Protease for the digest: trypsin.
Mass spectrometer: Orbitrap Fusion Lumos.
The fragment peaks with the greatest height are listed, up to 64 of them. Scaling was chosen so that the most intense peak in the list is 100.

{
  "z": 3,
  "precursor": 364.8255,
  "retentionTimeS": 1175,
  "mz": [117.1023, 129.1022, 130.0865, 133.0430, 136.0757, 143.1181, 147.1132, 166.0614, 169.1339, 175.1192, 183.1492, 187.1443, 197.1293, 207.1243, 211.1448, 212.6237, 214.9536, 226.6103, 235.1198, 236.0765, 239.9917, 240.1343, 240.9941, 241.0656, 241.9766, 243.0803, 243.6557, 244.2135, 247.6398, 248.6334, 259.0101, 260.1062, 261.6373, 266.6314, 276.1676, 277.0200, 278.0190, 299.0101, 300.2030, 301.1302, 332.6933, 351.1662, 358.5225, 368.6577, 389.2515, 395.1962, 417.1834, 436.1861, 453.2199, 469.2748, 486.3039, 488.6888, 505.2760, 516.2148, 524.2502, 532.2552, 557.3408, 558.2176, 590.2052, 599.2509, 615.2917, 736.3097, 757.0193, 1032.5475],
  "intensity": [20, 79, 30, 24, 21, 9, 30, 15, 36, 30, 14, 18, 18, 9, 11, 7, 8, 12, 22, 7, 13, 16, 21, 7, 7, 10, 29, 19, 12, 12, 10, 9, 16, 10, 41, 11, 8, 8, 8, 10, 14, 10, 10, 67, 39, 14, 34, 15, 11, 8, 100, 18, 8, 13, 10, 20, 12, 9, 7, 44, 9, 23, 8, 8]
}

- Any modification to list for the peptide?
  Yes, the peptide has carbamidomethylation on C2 and carbamidomethylation on C6.

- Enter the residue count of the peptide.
  The peptide is 8 residues long.

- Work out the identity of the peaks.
  147.1132  y1 +K
436.1861  y3 +C(cam)E
599.2509  y4 +Y
736.3097  y5 +H
368.6577  y5++
417.1834  y6++ +P
260.1062  b2 +VC(cam)
129.1022  y1-H2O
130.0865  y1-NH3
488.6888  y7-NH3++
590.2052  int HYC(cam)E
133.0430  Imm-C(cam)
136.0757  Imm-Y

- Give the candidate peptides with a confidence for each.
  VC(cam)PHYC(cam)EK (confident)

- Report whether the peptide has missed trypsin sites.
  Count: 0.